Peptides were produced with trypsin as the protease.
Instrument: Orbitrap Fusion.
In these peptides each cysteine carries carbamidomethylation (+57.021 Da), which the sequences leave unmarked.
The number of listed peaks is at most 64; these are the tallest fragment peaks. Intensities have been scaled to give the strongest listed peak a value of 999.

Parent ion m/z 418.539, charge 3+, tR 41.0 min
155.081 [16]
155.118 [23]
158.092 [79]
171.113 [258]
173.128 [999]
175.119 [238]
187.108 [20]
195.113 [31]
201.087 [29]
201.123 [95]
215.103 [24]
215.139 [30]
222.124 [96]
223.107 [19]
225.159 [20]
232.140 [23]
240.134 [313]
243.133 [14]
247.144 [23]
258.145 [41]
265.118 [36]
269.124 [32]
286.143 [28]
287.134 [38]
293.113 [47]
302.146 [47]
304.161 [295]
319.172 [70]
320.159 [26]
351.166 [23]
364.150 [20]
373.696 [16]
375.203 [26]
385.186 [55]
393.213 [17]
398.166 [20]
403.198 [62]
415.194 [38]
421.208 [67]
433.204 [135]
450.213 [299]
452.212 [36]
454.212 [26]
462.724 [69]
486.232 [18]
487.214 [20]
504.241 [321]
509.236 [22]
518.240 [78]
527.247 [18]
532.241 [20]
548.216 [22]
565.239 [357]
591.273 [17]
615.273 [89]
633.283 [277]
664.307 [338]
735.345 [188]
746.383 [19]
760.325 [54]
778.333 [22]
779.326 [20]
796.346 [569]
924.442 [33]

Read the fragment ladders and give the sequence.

Precursor (3+) at m/z 418.539: neutral mass 1252.595 Da.

y series, reading in from the C-terminus, initial value water plus a proton (19.018):
y1 175.119: +156.101 = R
y2 304.161: +129.042 = E
y3 433.204: +129.043 = E
y4 504.241: +71.037 = A
y5 633.283: +129.042 = E
y6 796.346: +163.063 = Y
y7 924.442: +128.096 = K
From the last y ion to the intact peptide (MH+): 329.16 = residues not identified by this step

Sequence with mass gaps: {329.16}KYEAEER.

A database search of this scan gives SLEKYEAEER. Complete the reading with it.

- SLE: calculated 329.159, observed 329.16
Calculated mass 1252.594 Da; observed 1252.595 Da.

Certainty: high
Ion assignments:
* 173.128 = a2
* 796.346 = y6
* 504.241 = y4
* 240.134 = internal EK-H2O
* 304.161 = y2
* 633.283 = y5
* 175.119 = y1
* 433.204 = y3
* 201.123 = b2
* 615.273 = y5-H2O
* 158.092 = y1-NH3
* 518.240 = y8-H2O++
* 462.724 = y7++
* 421.208 = internal EKY
* 403.198 = internal EKY-H2O
* 293.113 = internal YE
* 258.145 = internal EK
* 415.194 = y3-H2O
* 287.134 = y2-NH3
* 265.118 = internal YE-CO
* 924.442 = y7
* 215.139 = internal LE-CO
* 201.087 = internal EA
* 454.212 = y7-NH3++
* 778.333 = y6-H2O
* 487.214 = y4-NH3
* 779.326 = y6-NH3
* 364.150 = internal YEA
* 527.247 = y8++
* 486.232 = y4-H2O
* 243.133 = internal LE
Further peaks fit a co-eluting peptide: VAVDMSGR, 2+, precursor 417.71. Ions: b2 171.113, y2 232.140, y3 319.172, y4 450.213, y5 565.239, y6 664.307, y7 735.345